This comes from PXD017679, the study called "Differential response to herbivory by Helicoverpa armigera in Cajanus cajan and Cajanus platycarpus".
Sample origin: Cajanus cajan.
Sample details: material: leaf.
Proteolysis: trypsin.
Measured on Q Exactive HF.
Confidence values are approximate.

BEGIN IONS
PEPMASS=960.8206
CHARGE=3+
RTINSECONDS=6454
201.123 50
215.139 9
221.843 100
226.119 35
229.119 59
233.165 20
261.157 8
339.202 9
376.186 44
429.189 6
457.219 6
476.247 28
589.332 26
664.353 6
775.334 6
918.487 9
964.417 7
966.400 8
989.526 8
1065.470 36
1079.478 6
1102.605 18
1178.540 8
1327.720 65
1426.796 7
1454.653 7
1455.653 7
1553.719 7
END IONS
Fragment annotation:
* 201.123 = a2
* 215.139 = internal IT
* 226.119 = internal PQ
* 229.119 = b2
* 261.157 = y2
* 339.202 = internal PQL
* 376.186 = b3
* 429.189 = internal YAGH
* 457.219 = internal GHYV
* 476.247 = y4
* 589.332 = y5
* 664.353 = y12^2+
* 918.487 = y8
* 989.526 = y9
* 1102.605 = y10
* 1327.720 = y12
* 1426.796 = y13
* 1454.653 = b13
* 1455.653 = b13 iso1
* 1553.719 = b14
Peptide: DLFITGESYAGHYVPQLADTILTNNK
Estimated confidence: 90%
Molecular formula: C130H198N32O42
Theoretical neutral mass: 2879.4341 Da
Matched intensity: 68%
Bond coverage: 10 of 25
Protein: Carboxypeptidase (KK1_027301, A0A151S876)
Position in protein: 218-243
Taxon: Cajanus cajan
Residues the ladder does not order: D1-L2, I4-Y13, P15-Q16, D19-I21, T23-N24, N25-K26